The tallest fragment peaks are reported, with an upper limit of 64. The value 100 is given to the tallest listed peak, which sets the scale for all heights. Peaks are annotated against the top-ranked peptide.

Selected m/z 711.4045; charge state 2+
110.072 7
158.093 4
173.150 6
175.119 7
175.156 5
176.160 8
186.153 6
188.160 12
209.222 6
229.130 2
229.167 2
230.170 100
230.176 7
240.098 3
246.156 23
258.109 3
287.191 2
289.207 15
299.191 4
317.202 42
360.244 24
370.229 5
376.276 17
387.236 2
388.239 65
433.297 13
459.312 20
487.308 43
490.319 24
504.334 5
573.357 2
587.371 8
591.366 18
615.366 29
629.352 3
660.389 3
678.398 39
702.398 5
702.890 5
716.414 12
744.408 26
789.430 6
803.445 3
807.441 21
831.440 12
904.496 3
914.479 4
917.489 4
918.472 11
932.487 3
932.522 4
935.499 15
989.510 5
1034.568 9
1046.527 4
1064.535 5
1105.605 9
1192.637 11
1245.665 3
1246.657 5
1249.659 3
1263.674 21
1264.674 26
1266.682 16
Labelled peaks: 376.276 y1 +K[TMT6plex], 433.297 y2 +G, 490.319 y3 +G, 591.366 y4 +T, 678.398 y5 +S, 807.441 y6 +E, 935.499 y7 +Q, 1034.568 y8 +V, 1105.605 y9 +A, 317.202 b1 +[TMT6plex]-S, 388.239 b2 +A, 487.308 b3 +V, 615.366 b4 +Q, 744.408 b5 +E, 831.440 b6 +S, 932.487 b7 +T, 989.510 b8 +G, 1046.527 b9 +G, 573.357 y4-H2O, 660.389 y5-H2O, 789.430 y6-H2O, 917.489 y7-H2O, 918.472 y7-NH3, 370.229 b2-H2O, 914.479 b7-H2O, 289.207 a1, 360.244 a2, 459.312 a3, 587.371 a4, 716.414 a5, 803.445 a6, 904.496 a7, 702.398 precursor-H2O 2+, 702.890 precursor-NH3 2+, 240.098 internal QE-H2O, 258.109 internal QE, 230.170 cleaved tag
Proposed peptides:
  [TMT6plex]-SAVQESTGGK[TMT6plex] | near certain, 99%
PTMs: a TMT 6/10/11-plex tag on the N-terminus and a TMT 6/10/11-plex tag on K10 | Mass error: +1.2 ppm | Cleavages seen: 9 of 9 | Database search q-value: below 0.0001 | Protein match: Chloride anion exchanger (SLC26A3, P40879) | Position in protein: 400-409 | Observed mass: 1420.794 Da | Residues whose order the peaks leave open: none

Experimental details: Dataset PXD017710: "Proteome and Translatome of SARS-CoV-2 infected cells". Taxonomy: Homo sapiens. The digest was prepared with trypsin. Peptides were fragmented with HCD and the spectra were recorded on Q Exactive HF.